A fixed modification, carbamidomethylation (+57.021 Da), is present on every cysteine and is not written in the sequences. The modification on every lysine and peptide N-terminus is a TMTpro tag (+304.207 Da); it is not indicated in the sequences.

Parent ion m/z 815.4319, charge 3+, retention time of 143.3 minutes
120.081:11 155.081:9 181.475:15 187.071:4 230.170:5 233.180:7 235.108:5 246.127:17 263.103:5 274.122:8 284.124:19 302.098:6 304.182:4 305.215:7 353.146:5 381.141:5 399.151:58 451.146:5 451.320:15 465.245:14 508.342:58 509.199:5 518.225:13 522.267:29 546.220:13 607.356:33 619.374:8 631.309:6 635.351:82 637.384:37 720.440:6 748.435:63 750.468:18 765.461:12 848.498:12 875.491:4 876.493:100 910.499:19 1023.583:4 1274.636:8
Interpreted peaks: y1 = 451.320, y2 = 508.342, y3 = 637.384, y4 = 750.468, y5 = 910.499, y6 = 1023.583, b1 = 465.245, b2 = 522.267, b3 = 635.351, b4 = 748.435, b5 = 876.493, b9 = 1274.636, y3-H2O = 619.374, a3 = 607.356, a4 = 720.440, a5 = 848.498, int. PG = 155.081, int. GE = 187.071, int. DF-CO = 235.108, int. LC-CO = 246.127, int. DF = 263.103, int. LC = 274.122, int. PGE = 284.124, int. GED = 302.098, int. PGED = 399.151, int. PGEDF = 546.220, imm(F) = 120.081, intact tag = 305.215
Match: CGIIQPGEDFLCLEGK (0.99)
Mods: only the fixed ones
Monoisotopic mass: 2443.2736 Da
Precursor mass error: +0.1 ppm
Share of listed intensity explained: 89%
Observed mass: 2443.274 Da
Order not shown by the fragments: P6-D9

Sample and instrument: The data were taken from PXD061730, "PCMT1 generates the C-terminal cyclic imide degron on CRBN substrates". Species listed for the study: Homo sapiens and Mus musculus. Sample details: run type: fraction series; material: hippocampus; tmt channels: wild type and Crbn knockout mice (4 each); fraction: 10. Digestion: trypsin. Mass spectrometer Orbitrap Eclipse, fragmentation HCD.